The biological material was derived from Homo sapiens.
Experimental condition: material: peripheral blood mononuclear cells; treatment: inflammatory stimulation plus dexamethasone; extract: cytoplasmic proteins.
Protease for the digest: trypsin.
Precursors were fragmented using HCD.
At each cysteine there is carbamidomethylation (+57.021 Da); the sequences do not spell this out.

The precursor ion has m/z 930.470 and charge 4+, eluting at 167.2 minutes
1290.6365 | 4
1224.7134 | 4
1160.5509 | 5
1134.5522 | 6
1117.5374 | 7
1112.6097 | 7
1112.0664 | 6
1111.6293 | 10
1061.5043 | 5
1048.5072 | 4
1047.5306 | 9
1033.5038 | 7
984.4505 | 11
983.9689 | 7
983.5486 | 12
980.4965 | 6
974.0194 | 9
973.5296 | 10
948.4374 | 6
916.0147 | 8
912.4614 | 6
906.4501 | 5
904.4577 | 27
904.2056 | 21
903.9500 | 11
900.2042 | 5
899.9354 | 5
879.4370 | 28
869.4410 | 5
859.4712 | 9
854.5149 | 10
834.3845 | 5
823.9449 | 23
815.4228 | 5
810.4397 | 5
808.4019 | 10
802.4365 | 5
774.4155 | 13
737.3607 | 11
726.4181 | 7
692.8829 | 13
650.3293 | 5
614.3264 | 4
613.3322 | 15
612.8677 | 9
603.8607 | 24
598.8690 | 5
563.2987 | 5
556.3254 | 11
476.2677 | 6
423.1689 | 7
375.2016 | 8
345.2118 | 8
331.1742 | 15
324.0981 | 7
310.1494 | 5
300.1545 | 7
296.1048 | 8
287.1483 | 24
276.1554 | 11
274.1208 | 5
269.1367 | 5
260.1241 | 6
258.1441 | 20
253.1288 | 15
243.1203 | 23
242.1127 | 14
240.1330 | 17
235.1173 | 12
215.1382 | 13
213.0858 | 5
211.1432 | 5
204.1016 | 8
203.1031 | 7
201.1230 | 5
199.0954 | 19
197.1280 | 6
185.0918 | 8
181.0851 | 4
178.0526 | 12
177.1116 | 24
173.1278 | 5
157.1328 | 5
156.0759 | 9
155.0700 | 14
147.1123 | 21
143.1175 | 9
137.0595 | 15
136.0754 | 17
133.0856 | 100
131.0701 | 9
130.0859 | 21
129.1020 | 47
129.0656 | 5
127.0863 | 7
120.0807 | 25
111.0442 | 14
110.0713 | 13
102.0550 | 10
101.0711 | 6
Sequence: EIVRDIKEKLCYVALDFEQEMAMVASSSSLEK
Confidence in the match: secure, 99%
Alternative assignments: -
Modifications: only the fixed ones; Molecular formula: C161H264N40O54S3; Calculated mass: 3717.8304 Da; Backbone bonds with an ion: 19 of 31; Precursor neutral mass: 3717.851 Da; Residues the ladder does not order: E1-D5, F17-V24, S29-L30
Fragment ions:
Imm-Q: 101.0711
a1: 102.0550
Imm-F: 120.0807
y1-H2O: 129.1020
y1-NH3: 130.0859
Imm-Y: 136.0754
y1: 147.1123
a2: 215.1382
y2-H2O: 258.1441
y2: 276.1554
int ALD: 300.1545
int CYV: 423.1689
y4: 476.2677
b9(2+): 556.3254
y5: 563.2987
b10-H2O(2+): 603.8607
b10(2+): 612.8677
b5: 613.3322
y6: 650.3293
b11(2+): 692.8829
b6: 726.4181
y7: 737.3607
b12(2+): 774.4155
y8: 808.4019
b13-NH3(2+): 815.4228
b13(2+): 823.9449
b7: 854.5149
b14(2+): 859.4712
b15(2+): 916.0147
b16(2+): 973.5296
b8: 983.5486
b9: 1111.6293
b10: 1224.7134